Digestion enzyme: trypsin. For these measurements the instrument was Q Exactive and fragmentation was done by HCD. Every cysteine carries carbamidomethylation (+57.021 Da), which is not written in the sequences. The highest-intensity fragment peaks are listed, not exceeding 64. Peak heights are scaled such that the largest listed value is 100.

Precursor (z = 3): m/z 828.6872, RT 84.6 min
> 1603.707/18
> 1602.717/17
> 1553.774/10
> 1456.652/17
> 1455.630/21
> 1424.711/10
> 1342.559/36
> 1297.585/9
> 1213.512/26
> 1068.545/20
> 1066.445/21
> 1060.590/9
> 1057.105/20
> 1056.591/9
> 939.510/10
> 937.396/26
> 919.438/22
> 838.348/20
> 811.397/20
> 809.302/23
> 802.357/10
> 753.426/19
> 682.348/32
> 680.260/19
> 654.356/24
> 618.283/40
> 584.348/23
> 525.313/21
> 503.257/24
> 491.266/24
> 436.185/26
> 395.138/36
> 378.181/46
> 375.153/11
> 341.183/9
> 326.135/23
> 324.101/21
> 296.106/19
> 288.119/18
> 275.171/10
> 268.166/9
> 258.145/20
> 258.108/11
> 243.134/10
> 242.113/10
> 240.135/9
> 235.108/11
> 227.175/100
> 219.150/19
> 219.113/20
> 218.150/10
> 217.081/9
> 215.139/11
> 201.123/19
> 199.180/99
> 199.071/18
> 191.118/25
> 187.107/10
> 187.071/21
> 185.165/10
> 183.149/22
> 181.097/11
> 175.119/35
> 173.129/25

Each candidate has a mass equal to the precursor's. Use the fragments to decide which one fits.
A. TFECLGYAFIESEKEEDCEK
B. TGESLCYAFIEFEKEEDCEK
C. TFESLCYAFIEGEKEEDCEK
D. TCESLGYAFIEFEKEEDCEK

B
Matches (b and y ions) = 5 for A, 11 for B, 5 for C and 9 for D.

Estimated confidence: 90%
Annotation:
436.19 y_3+
680.26 y_5+
809.30 y_6+
937.40 y_7+
1066.45 y_8+
1213.51 y_9+
1342.56 y_10+
1455.63 y_11+
1602.72 y_12+
288.12 b_3+
375.15 b_4+
258.15 y_2-H2O+
1603.71 y_12+ isotope